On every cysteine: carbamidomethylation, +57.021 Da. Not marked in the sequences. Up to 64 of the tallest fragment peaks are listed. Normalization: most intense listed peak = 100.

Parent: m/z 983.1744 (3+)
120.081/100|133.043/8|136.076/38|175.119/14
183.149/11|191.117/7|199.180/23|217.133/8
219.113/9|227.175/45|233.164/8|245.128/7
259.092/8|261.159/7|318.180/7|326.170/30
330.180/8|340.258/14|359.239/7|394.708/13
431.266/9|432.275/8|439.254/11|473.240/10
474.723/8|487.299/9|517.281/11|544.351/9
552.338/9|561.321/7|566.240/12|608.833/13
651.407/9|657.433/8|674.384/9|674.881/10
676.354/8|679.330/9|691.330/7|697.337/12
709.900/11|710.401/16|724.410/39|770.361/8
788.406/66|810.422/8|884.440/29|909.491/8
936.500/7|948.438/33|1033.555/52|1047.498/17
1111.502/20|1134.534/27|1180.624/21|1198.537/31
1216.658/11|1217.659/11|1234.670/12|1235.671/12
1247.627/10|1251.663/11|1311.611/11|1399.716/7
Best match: ILIFGLFEETALAAFLSYCPGM[+15.9949]GAALR (99%)
Mods: oxidation on M22; Elemental formula: C137H211N31O37S2; Mass error: -0.3 ppm; Explained intensity: 65%; Cleavages seen: 13 of 26; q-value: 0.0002; From protein: Sodium/potassium-transporting ATPase subunit alpha-1 (Atp1a1, Q8VDN2); Species: Mus musculus; Observed mass: 2946.501 Da; Residues the ladder does not order: F4-G5, F7-A11, L12-F15, P20-M22, G23-A24, A25-L26
Peak assignments:
mz,ion
120.081,imm(F)
133.043,imm(C(cam))
136.076,imm(Y)
175.119,y1
191.117,int AF-CO
199.180,a2
219.113,int AF
227.175,b2
233.164,int IF-CO
259.092,int EE
261.159,int IF
318.180,int IFG
340.258,b3
359.239,y3
394.708,y8(2+)
431.266,int LIFG
474.723,y9(2+)
487.299,y5
544.351,b5
657.433,b6
724.410,y8-CH4SO
788.406,y8
884.440,y9-CH4SO
948.438,y9
1047.498,y10-CH4SO
1111.502,y10
1134.534,y11-CH4SO
1198.537,y11
1216.658,b11-H2O
1217.659,b11-H2O iso1
1234.670,b11
1235.671,b11 iso1
1247.627,y12-CH4SO
1311.611,y12

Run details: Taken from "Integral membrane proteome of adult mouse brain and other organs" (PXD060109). organism=Mus musculus. Sample details: genotype: wild type; material: kidney; extract: integral membrane fraction (carbonate-extracted); time: adult. Digested with trypsin.